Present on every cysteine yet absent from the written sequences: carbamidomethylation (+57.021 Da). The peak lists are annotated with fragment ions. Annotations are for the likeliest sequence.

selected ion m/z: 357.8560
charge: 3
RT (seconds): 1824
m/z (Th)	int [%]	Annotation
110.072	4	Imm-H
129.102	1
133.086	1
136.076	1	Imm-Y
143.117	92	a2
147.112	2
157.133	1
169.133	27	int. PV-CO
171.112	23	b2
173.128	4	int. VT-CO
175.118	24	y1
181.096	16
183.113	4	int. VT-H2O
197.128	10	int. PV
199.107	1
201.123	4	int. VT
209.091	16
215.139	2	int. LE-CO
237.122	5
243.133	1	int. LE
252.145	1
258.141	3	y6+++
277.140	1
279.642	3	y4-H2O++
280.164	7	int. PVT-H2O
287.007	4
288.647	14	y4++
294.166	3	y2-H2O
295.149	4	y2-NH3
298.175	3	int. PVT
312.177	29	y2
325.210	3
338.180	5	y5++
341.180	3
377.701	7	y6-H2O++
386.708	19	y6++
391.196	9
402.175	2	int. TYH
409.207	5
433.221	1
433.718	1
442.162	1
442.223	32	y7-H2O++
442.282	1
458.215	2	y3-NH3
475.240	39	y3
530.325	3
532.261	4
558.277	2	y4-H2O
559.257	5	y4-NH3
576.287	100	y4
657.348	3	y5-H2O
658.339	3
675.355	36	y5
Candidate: GLEPVTYHR
P(correct): 0.99
Modified residues: none
Molecular formula: C48H74N14O14
Error: -4.4 ppm
Backbone bonds with an ion: 7 of 8
Taxon: Homo sapiens
Measured neutral mass: 1070.546 Da
Order not fixed by the main ion series: G1-L2

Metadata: This sample is of Homo sapiens origin. The peptide ions were fragmented by HCD.